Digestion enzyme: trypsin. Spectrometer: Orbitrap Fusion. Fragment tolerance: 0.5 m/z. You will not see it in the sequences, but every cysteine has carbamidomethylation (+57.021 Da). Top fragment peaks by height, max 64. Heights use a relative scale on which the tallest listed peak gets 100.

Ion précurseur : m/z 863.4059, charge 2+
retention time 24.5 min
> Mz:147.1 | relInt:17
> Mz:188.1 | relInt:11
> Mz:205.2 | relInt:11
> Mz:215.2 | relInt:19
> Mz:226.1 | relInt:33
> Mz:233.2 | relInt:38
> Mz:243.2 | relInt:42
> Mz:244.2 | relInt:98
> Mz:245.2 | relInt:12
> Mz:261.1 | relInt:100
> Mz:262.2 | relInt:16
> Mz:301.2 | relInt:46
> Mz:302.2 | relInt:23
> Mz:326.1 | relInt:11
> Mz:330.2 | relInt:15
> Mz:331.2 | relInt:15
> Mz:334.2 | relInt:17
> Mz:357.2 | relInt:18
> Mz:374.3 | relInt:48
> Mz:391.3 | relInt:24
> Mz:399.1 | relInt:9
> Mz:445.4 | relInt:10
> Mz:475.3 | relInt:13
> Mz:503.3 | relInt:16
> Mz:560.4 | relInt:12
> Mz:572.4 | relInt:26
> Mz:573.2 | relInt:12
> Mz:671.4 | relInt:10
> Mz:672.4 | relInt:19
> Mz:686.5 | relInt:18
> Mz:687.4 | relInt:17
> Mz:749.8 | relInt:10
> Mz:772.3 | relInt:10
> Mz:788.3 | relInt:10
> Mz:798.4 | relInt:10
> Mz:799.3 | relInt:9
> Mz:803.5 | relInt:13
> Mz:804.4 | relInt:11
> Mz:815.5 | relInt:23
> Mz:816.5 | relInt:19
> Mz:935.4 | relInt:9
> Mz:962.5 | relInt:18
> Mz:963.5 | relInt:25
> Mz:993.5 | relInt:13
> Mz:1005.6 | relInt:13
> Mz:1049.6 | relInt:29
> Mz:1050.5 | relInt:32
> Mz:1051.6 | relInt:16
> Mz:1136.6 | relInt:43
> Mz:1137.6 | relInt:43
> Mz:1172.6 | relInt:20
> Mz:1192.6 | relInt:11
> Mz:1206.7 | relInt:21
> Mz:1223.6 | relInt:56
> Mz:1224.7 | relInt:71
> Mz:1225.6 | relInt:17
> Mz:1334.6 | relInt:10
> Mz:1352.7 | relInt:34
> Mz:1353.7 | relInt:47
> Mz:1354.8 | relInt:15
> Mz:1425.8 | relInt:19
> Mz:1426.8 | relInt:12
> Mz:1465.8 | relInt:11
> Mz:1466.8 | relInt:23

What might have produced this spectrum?
MELESSSFENGGTIPK [0.99]

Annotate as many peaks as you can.
147.1 [y1], 226.1 [y2-H2O], 233.2 [a2], 243.2 [b2-H2O], 244.2 [y2], 261.1 [b2], 357.2 [y3], 374.3 [b3], 475.3 [a4], 503.3 [b4], 572.4 [y6], 573.2 [y6+i], 686.5 [y7], 815.5 [y8], 962.5 [y9], 1049.6 [y10], 1136.6 [y11], 1223.6 [y12], 1334.6 [y13-H2O], 1352.7 [y13], 1465.8 [y14]

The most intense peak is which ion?
m/z 261.1 is identified as b2, representing the first 2 residues (ME), charge 1+.

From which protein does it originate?
PEBP family protein (Nmar_0074, A9A113), residues 1 to 16.

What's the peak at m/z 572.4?
m/z 572.4 is labelled y6, which refers to the last 6 residues (GGTIPK), charge 1+.